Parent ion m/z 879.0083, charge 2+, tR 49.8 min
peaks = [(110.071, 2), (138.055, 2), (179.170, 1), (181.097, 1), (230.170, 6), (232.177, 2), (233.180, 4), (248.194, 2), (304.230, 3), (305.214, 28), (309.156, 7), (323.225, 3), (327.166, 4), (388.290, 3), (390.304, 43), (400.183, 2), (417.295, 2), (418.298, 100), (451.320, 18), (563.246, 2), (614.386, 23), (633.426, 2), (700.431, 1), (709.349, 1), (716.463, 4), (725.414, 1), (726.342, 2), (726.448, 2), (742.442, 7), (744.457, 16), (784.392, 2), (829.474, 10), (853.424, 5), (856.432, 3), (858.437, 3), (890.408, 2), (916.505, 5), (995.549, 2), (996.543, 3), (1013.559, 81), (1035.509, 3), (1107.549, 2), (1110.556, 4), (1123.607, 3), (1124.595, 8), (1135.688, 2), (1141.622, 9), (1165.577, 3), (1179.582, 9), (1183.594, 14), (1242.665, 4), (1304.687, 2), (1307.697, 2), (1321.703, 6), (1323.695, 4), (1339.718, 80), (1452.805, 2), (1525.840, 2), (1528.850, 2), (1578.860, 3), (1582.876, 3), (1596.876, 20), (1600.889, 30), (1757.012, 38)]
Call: [+304.2071]-IPTQPSSQYK[+304.2071] (confidence 0.99)
Modified residues: a TMTpro tag on the N-terminus and a TMTpro tag on K10; Theoretical neutral mass: 1756.0016 Da; Error: +0.2 ppm; Bonds covered: 9 of 9; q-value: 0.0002; Observed mass: 1756.002 Da
Fragment ions: 305.214 -> cleaved tag | 309.156 -> int PTQ-H2O | 327.166 -> int PTQ | 390.304 -> a1+ | 400.183 -> int QPSS | 418.298 -> b1+ | 451.320 -> y1+ | 563.246 -> int PSSQY | 614.386 -> y2+ | 716.463 -> a4+ | 725.414 -> y3-NH3+ | 726.448 -> b4-H2O+ | 742.442 -> y3+ | 744.457 -> b4+ | 829.474 -> y4+ | 916.505 -> y5+ | 995.549 -> y6-H2O+ | 1013.559 -> y6+ | 1123.607 -> y7-H2O+ | 1124.595 -> y7-NH3+ | 1141.622 -> y7+ | 1242.665 -> y8+ | 1321.703 -> y9-H2O+ | 1339.718 -> y9+ | 1757.012 -> parent+

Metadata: The sample was prepared from Rattus norvegicus. The sample: material: hippocampus; time: aged (70 weeks old at start); tmt mix: ethanol gavage and water gavage rats; fraction: 11. enzyme=trypsin. Spectrometer: Q Exactive HF.